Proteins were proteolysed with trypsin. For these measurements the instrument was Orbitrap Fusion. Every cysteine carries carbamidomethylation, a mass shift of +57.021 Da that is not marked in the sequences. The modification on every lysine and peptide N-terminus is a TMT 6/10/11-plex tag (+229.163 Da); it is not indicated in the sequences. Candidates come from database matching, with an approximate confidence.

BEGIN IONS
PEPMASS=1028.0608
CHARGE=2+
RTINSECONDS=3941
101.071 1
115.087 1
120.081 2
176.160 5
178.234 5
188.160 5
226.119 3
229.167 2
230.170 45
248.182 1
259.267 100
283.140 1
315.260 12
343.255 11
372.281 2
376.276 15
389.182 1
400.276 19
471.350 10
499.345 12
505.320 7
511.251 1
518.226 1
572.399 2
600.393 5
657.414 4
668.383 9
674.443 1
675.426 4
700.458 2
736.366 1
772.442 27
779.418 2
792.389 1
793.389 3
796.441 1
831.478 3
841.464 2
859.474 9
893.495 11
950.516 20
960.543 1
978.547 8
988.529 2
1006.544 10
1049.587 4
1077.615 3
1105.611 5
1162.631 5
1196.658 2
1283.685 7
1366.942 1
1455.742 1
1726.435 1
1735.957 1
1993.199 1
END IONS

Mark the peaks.
376.276: y1 +K
505.320: y2 +E
668.383: y3 +Y
796.441: y4 +Q
893.495: y5 +P
950.516: y6 +G
1049.587: y7 +V
1196.658: y8 +F
1283.685: y9 +S
1455.742: y11 +GN[Deamidated]
343.255: b1 +L
400.276: b2 +G
499.345: b3 +V
600.393: b4 +T
657.414: b5 +G
772.442: b6 +N[Deamidated]
859.474: b7 +S
1006.544: b8 +F
1105.611: b9 +V
1162.631: b10 +G
779.418: y4-17
841.464: b7-18
988.529: b8-18
315.260: a1
372.281: a2
471.350: a3
572.399: a4
831.478: a7
978.547: a8
1077.615: a9
226.119: PQ internal
283.140: GPQ internal
389.182: PQY internal
518.226: PQYE internal
101.071: imm. Q
120.081: imm. F
230.170: intact tag

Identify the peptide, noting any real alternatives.
LGVTGN[Deamidated]SFVGPQYEK (prob. 99%)

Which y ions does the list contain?
y1, y2, y3, y4, y5, y6, y7, y8, y9 and y11.

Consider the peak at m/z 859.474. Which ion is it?
Peak at m/z 859.474, assigned b7: the first 7 residues (LGVTGNS), charge 1+.